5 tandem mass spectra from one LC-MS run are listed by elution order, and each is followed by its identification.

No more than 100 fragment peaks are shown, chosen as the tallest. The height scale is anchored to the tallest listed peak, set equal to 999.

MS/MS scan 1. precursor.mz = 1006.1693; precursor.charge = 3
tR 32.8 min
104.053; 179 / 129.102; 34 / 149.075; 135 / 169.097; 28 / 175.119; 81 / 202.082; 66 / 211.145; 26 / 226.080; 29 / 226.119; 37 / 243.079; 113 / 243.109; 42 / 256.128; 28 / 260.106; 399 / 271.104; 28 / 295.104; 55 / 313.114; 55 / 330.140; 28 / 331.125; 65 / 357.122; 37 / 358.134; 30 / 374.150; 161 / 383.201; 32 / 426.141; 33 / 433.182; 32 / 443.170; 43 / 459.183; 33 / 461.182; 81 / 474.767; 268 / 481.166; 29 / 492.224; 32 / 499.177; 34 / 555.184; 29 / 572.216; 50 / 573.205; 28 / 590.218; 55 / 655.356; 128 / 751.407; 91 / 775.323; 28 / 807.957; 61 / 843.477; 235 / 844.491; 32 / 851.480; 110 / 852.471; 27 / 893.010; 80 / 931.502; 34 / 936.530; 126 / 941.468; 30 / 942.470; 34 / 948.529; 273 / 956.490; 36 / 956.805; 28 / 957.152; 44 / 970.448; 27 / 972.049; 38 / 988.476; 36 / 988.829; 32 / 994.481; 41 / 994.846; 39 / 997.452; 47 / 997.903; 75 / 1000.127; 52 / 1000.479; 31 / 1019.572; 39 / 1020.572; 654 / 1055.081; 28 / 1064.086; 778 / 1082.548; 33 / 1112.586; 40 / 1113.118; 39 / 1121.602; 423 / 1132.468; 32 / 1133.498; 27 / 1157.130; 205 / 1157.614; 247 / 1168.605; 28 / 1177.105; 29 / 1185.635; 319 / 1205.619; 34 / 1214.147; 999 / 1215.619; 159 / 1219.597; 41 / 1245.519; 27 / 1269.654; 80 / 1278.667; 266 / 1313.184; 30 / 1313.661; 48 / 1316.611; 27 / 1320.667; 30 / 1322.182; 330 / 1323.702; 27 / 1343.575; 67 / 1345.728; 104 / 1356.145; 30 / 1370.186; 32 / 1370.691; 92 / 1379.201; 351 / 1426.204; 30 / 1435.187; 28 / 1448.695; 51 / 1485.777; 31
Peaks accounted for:
y1: 175.119
y6: 655.356
y8: 851.480
y9: 948.529
y9++: 474.767
y10: 1019.572
y14: 1345.728
y15++: 751.407
y16++: 807.957
y17++: 843.477
y18++: 893.010
y19++: 936.530
y20++: 972.049
y21++: 1020.572
y22++: 1064.086
y23++: 1121.602
y24++: 1157.130
y25++: 1185.635
y26++: 1214.147
y27++: 1278.667
y28++: 1322.182
y29++: 1379.201
b2: 260.106
b3: 374.150
b4: 461.182
b5: 590.218
y3-NH3: 383.201
y9-NH3: 931.502
y22-H2O++: 1055.081
y23-H2O++: 1112.586
y25-NH3++: 1177.105
y26-NH3++: 1205.619
y27-H2O++: 1269.654
y28-H2O++: 1313.184
y28-NH3++: 1313.661
y29-H2O++: 1370.186
y29-NH3++: 1370.691
b2-NH3: 243.079
b3-NH3: 357.122
b4-H2O: 443.170
b5-H2O: 572.216
b5-NH3: 573.205
internal PA: 169.097
internal NS: 202.082
internal PQ: 226.119
internal QN: 243.109
internal SPA: 256.128
internal NSE-H2O: 313.114
internal QNS: 330.140
internal NSE: 331.125
internal QNSE: 459.183
M immonium: 104.053
Best candidate: MQNSEGGADSPASVALRPSAAAPPVPASPQR (firm, 99%)
PTMs: none
Precursor error: +0.9 ppm
Precursor neutral mass: 3015.486 Da

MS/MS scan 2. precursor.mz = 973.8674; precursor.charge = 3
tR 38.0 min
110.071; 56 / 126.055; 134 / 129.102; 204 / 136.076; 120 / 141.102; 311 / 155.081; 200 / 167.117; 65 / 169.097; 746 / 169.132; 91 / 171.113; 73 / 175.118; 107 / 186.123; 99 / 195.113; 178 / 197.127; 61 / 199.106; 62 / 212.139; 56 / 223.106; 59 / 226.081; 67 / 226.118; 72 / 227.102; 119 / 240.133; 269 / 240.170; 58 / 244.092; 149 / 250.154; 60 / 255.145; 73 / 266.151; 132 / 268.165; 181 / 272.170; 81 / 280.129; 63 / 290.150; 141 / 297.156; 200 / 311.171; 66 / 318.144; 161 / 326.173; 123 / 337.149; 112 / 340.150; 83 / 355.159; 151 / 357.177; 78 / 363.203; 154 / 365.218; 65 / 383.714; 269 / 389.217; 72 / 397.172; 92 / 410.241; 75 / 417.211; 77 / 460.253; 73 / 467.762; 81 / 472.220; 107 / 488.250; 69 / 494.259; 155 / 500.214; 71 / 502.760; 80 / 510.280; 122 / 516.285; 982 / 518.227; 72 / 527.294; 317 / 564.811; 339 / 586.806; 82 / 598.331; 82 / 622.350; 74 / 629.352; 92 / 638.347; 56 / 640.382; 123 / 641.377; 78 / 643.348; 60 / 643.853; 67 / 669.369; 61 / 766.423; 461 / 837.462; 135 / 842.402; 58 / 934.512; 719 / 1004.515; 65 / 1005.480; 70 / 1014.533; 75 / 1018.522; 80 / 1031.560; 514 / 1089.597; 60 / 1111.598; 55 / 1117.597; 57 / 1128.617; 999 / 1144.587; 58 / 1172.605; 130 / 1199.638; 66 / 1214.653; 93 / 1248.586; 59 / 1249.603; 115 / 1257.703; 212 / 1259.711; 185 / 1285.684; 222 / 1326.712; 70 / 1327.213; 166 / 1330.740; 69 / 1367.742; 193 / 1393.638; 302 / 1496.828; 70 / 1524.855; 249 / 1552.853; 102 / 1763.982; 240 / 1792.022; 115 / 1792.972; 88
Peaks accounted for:
y1: 175.118
y2: 272.170
y5: 527.294
y6: 598.331
y7: 669.369
y8: 766.423
y8++: 383.714
y9: 837.462
y10: 934.512
y10++: 467.762
y11: 1031.560
y11++: 516.285
y12: 1128.617
y12++: 564.811
y15: 1367.742
y28++: 1326.712
b2: 169.097
b3: 268.165
b4: 365.218
b12: 1214.653
b13: 1285.684
b13++: 643.348
b16: 1552.853
y2-NH3: 255.145
y11-NH3: 1014.533
y12-NH3: 1111.598
b3-H2O: 250.154
b24-NH3++: 1117.597
a2: 141.102
a3: 240.170
a13: 1257.703
a16: 1524.855
internal PG: 155.081
internal PP-CO: 167.117
internal PV-CO: 169.132
internal GL: 171.113
internal PP: 195.113
internal PV: 197.127
internal PE-CO: 199.106
internal APG: 226.118
internal PE: 227.102
internal PAA: 240.133
internal PAP: 266.151
internal APAA: 311.171
internal EAPG: 355.159
internal APPP: 363.203
internal PPPAP: 460.253
b13++ 13C: 643.853
y28++ 13C: 1327.213
Best candidate: APVPAPGLRPEEAPGLPAAPPPAPAAPASPR (firm, 99%)
PTMs: none
Precursor error: +1.3 ppm
Precursor neutral mass: 2918.580 Da

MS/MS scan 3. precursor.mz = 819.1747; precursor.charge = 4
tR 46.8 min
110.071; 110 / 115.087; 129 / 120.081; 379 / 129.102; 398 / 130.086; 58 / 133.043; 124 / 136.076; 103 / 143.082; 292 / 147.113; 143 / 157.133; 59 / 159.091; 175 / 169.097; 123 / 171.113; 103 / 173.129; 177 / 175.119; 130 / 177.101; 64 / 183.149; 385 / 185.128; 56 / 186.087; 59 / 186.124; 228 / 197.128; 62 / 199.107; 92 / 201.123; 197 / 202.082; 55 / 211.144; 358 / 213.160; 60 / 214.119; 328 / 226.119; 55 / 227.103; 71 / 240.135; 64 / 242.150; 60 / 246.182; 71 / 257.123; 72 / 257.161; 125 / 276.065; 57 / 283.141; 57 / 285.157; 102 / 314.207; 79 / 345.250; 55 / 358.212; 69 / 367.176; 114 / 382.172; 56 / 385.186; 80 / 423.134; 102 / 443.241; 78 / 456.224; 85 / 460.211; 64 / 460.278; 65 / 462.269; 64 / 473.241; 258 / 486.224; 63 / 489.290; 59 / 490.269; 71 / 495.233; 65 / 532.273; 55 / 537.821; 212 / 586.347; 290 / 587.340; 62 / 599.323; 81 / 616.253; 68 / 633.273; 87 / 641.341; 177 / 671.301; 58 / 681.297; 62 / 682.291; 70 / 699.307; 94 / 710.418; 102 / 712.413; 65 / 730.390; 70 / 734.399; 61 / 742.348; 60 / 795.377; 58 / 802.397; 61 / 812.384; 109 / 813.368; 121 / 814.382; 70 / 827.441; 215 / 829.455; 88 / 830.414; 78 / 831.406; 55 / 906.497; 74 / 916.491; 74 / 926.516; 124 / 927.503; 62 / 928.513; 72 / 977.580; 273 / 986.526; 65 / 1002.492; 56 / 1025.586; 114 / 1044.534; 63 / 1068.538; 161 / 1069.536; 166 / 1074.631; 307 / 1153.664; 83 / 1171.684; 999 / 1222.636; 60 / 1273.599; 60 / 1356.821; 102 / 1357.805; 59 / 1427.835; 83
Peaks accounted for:
y1: 147.113
y2: 246.182
y3: 345.250
y3++: 173.129
y4: 460.278
y6: 710.418
y9: 977.580
y9++: 489.290
y10: 1074.631
y10++: 537.821
y11: 1171.684
y11++: 586.347
y13: 1356.821
y14: 1427.835
y17++: 906.497
y18++: 986.526
y22++: 1222.636
y30+++: 1044.534
b2: 143.082
b3: 214.119
b4: 285.157
b6: 486.224
b10: 830.414
y1-H2O: 129.102
y1-NH3: 130.086
y11-H2O: 1153.664
b5-NH3: 382.172
b9-H2O: 699.307
b10-H2O: 812.384
b10-NH3: 813.368
a2: 115.087
a3: 186.124
a4: 257.161
internal GL: 171.113
internal LP-CO: 183.149
internal AN: 186.087
internal PT: 199.107
internal SL: 201.123
internal NS: 202.082
internal LP: 211.144
internal AAN: 257.123
internal DC[+57.0215]: 276.065
internal PLF: 358.212
internal PTW-H2O: 367.176
internal PTW: 385.186
internal FDC[+57.0215]: 423.134
internal WAGK: 443.241
internal PTWA: 456.224
internal PPPGL: 462.269
internal PLFD: 473.241
internal PLFDC[+57.0215]: 633.273
internal PTWAGK: 641.341
H immonium: 110.071
F immonium: 120.081
C(cam) immonium: 133.043
W immonium: 159.091
Best candidate: AAAANSGSSLPLFDC[+57.0215]PTWAGKPPPGLHLDVVK (firm, 99%)
PTMs: carbamidomethylation on C15
Precursor error: +1.4 ppm
Precursor neutral mass: 3272.670 Da

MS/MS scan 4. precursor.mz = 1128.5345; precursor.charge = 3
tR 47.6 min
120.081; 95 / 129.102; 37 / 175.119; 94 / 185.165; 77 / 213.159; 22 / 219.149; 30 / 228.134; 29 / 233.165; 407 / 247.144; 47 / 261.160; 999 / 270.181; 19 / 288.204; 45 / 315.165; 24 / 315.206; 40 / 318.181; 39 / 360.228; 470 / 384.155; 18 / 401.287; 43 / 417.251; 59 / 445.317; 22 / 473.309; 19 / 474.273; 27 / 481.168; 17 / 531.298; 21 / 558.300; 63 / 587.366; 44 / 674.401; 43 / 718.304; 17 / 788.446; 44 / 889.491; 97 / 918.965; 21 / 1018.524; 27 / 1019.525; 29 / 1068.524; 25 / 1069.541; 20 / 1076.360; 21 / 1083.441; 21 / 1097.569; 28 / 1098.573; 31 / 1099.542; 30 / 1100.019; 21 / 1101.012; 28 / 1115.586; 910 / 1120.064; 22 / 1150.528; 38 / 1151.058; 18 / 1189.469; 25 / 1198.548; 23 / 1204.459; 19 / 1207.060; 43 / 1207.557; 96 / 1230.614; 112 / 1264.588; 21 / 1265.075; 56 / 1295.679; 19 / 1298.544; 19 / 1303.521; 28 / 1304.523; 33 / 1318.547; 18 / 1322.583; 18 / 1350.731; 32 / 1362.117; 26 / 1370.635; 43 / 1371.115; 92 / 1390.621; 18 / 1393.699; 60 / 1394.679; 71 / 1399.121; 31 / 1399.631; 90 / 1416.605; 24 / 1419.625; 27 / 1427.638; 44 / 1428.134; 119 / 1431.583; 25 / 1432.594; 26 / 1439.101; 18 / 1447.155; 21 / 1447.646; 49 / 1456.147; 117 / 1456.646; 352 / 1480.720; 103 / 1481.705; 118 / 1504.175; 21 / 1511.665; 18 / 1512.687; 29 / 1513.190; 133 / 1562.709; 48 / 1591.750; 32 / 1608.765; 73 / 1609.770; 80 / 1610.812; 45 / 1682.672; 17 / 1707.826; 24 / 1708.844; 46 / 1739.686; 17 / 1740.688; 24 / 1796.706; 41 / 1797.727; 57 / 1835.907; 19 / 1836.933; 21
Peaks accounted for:
y1: 175.119
y2: 288.204
y3: 401.287
y5: 674.401
y6: 788.446
y7: 889.491
y8: 1018.524
y9: 1115.586
y9++: 558.300
y10: 1230.614
y12: 1480.720
y13: 1608.765
y14: 1707.826
y20++: 1207.060
y21++: 1264.588
y25++: 1427.638
y26++: 1456.147
y27++: 1512.687
b2: 261.160
b3: 360.228
b4: 473.309
b26++: 1399.121
y9-H2O: 1097.569
y9-NH3: 1098.573
y13-NH3: 1591.750
y20-NH3++: 1198.548
y23-NH3++: 1362.117
y26-H2O++: 1447.155
y26-NH3++: 1447.646
y27-NH3++: 1504.175
b14-NH3: 1416.605
b26-NH3++: 1390.621
a2: 233.165
a4: 445.317
internal VI-CO: 185.165
internal VI: 213.159
internal FV-CO: 219.149
internal VQ: 228.134
internal FV: 247.144
internal VIG: 270.181
internal VQS: 315.165
internal FVIG: 417.251
F immonium: 120.081
y8 13C: 1019.525
y20++ 13C: 1207.557
b26++ 13C: 1399.631
y25++ 13C: 1428.134
y26++ 13C: 1456.646
y13 13C: 1609.770
y14 13C: 1708.844
Best candidate: LFVIGGGPDDNTC[+57.0215]SDKVQSYDPETNSWLLR (firm, 99%)
PTMs: carbamidomethylation on C13
Precursor error: +1.2 ppm
Precursor neutral mass: 3382.582 Da

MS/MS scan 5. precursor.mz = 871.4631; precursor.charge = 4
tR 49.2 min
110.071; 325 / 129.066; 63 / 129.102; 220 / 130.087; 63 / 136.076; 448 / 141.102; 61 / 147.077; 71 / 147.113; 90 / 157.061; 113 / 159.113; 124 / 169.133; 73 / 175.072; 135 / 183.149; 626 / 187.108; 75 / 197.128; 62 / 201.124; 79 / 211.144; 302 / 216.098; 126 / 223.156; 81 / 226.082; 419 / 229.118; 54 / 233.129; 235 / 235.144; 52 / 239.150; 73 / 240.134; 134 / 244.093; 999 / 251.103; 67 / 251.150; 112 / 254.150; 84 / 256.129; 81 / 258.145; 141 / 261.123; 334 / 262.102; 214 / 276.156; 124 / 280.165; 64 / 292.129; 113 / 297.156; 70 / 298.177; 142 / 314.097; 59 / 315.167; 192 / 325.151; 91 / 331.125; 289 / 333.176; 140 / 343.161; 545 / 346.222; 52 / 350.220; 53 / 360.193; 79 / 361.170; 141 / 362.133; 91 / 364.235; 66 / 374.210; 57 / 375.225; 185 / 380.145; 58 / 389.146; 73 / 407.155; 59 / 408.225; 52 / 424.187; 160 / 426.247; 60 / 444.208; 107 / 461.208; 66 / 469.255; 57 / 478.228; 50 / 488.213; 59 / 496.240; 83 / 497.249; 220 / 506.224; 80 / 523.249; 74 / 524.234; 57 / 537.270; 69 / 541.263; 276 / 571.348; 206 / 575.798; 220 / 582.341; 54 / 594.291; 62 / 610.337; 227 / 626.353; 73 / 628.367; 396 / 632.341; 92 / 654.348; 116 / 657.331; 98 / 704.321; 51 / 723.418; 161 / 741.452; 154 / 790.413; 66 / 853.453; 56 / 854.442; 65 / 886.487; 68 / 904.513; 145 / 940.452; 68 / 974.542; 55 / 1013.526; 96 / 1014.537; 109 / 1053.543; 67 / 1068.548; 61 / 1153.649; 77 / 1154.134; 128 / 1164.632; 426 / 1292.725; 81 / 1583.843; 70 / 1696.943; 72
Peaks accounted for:
y1: 147.113
y2: 276.156
y3: 375.225
y5: 571.348
y6: 628.367
y7: 741.452
y8: 904.513
y10: 1164.632
y11: 1292.725
y13: 1583.843
y14: 1696.943
b2: 175.072
b3: 262.102
b4: 361.170
b5: 524.234
y1-H2O: 129.102
y1-NH3: 130.087
y2-H2O: 258.145
b2-H2O: 157.061
b3-H2O: 244.093
b4-H2O: 343.161
b5-H2O: 506.224
a2: 147.077
a4: 333.176
a5: 496.240
internal GPV: 254.150
internal PLS-H2O: 280.165
internal PLS: 298.177
internal SQD: 331.125
internal VHI: 350.220
internal VYP: 360.193
internal HII: 364.235
internal YPL: 374.210
internal PYY: 424.187
internal LSQD: 444.208
internal PYVH: 497.249
internal PYYL: 537.270
internal PLSQD: 541.263
internal PYYLG: 594.291
internal PYVHI: 610.337
internal PLSQDL: 654.348
internal PYVHII: 723.418
H immonium: 110.071
Y immonium: 136.076
Best candidate: SSSVYPLSQDLPYVHIIYQKPYYLGPVVEK (firm, 99%)
PTMs: none
Precursor error: +1.7 ppm
Precursor neutral mass: 3481.823 Da

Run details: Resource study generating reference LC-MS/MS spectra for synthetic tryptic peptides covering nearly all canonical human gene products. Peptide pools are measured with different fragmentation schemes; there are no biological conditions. Sample conditions: run type: standard. For these spectra the fragmentation method was HCD. Material: synthetic peptides.